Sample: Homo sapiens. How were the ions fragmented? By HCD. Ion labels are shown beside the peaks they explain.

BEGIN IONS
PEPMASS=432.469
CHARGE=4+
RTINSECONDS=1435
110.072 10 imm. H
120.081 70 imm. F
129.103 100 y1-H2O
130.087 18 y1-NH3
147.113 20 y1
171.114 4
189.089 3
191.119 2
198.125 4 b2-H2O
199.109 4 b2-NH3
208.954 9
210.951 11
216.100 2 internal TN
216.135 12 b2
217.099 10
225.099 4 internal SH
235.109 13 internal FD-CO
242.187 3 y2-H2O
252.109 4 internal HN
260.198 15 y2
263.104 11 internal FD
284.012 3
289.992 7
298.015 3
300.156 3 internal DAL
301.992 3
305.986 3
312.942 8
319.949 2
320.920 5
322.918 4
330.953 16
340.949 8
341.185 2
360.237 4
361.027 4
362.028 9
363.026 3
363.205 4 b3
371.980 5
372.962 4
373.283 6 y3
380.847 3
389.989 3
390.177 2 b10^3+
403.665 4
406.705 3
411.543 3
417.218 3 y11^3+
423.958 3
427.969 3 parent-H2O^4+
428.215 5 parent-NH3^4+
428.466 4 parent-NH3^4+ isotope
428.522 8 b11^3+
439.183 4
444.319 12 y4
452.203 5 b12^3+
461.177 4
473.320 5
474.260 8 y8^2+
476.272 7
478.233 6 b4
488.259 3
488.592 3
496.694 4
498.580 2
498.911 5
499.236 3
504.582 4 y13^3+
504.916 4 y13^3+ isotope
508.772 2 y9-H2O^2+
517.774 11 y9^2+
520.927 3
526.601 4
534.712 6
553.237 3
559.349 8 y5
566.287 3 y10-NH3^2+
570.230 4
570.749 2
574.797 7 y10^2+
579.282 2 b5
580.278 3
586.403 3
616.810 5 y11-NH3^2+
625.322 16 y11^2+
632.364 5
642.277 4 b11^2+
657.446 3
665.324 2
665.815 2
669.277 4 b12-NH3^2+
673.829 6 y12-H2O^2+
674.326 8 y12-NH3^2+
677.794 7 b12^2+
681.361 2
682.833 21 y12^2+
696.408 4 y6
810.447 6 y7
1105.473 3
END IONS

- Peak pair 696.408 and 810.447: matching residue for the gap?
  Difference 114.039, in line with asparagine (N) (residue mass 114.043).

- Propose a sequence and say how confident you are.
  SKFDTNSHNHDALLK
Posterior probability: 99%

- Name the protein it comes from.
  Chorionic somatomammotropin hormone-like 1 (CSHL1, Q14406), residues 175 to 189 (shared; other genes: 2).

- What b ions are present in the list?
  b2, b3, b4, b5, b10, b11 and b12.

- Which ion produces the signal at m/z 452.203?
  The peak at m/z 452.203 comes from b12^3+, that is, the first 12 residues (SKFDTNSHNHDA), charge 3+.